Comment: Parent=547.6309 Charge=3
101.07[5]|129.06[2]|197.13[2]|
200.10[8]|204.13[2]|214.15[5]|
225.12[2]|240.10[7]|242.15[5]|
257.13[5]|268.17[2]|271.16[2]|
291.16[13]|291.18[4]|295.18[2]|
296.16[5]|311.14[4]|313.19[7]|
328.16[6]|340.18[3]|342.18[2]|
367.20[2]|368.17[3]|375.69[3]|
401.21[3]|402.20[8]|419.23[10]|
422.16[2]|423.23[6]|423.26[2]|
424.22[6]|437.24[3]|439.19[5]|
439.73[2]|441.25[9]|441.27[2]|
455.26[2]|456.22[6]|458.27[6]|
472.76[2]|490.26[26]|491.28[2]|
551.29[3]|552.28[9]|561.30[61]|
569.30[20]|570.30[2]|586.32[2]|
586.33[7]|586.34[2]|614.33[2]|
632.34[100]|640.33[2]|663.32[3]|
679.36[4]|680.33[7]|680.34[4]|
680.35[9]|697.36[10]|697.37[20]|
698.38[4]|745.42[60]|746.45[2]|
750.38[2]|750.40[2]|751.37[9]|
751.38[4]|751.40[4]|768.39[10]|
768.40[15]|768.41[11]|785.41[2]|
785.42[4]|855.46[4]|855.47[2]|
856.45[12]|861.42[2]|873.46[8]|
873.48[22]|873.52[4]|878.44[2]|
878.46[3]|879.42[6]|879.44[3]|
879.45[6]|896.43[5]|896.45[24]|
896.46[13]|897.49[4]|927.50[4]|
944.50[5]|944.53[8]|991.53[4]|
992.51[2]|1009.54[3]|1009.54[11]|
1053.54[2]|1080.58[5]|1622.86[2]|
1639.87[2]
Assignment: QLAQQQAQLAAAQSGK
Match probability: 99%
Next best: nothing close
Formula: C68H117N23O24
Calculated mass: 1639.8642 Da
Precursor error: +4.1 ppm
Matched intensity: 69%
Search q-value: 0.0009
From protein: FlxA-like protein (YA0595_19035, A0AAW4E3L7)
Neutral mass: 1639.871 Da
Peaks accounted for: y(2) = 204.13, y(3) = 291.16, y(4) = 419.23, y(5) = 490.26, y(6) = 561.30, y(7) = 632.34, y(8) = 745.42, y(9) = 873.48, y(9)(2+) = 437.24, y(10) = 944.50, y(10)(2+) = 472.76, b(2) = 242.15, b(3) = 313.19, b(4) = 441.25, b(5) = 569.30, b(6) = 697.36, b(7) = 768.40, b(8) = 896.46, b(9) = 1009.54, b(10) = 1080.58, y(4)-18 = 401.21, y(4)-17 = 402.20, y(7)-18 = 614.33, y(9)-18 = 855.47, y(9)-17 = 856.45, y(10)-17 = 927.50, b(2)-17 = 225.12, b(3)-18 = 295.18, b(3)-17 = 296.16, b(4)-18 = 423.23, b(4)-17 = 424.22, b(5)-18 = 551.29, b(5)-17 = 552.28, b(6)-18 = 679.36, b(6)-17 = 680.34, b(7)-18 = 750.38, b(7)-17 = 751.38, b(8)-18 = 878.44, b(8)-17 = 879.42, b(9)-18 = 991.53, b(9)-17 = 992.51, a(2) = 214.15, internal-AQ = 200.10, internal-QQ = 257.13, internal-AQQ = 328.16, internal-AAAQ = 342.18, internal-AQQQ = 456.22

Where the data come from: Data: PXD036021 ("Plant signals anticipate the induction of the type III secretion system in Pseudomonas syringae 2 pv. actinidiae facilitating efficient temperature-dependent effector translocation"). Sample source (organism): Pseudomonas syringae. Digestion enzyme: trypsin. Note that the instrument was TripleTOF 5600.